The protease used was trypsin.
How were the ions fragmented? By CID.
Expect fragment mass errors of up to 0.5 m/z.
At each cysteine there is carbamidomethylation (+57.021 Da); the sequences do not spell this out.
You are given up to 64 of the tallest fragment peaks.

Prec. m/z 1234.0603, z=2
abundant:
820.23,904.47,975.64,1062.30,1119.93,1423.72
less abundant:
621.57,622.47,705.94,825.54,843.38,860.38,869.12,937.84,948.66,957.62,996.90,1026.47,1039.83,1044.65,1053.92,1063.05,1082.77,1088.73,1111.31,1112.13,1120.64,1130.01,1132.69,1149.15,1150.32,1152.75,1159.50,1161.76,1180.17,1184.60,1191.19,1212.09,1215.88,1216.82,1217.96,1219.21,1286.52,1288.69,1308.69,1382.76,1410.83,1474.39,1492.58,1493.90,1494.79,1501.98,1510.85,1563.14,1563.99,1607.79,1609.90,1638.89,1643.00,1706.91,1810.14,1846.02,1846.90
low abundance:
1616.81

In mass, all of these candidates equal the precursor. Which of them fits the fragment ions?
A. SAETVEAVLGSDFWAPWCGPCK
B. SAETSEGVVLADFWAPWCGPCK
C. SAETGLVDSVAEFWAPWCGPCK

SAETSEGVVLADFWAPWCGPCK, choice B.

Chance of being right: 0.99
Marked peaks: b9 (860.38) | y7 (904.47) | y8-H2O (957.62) | y8 (975.64) | b11 (1044.65) | y9 (1161.76) | b13-H2O (1288.69) | y10 (1308.69) | y11 (1423.72) | y12 (1494.79) | b15 (1563.99) | y13 (1607.79) | y14 (1706.91)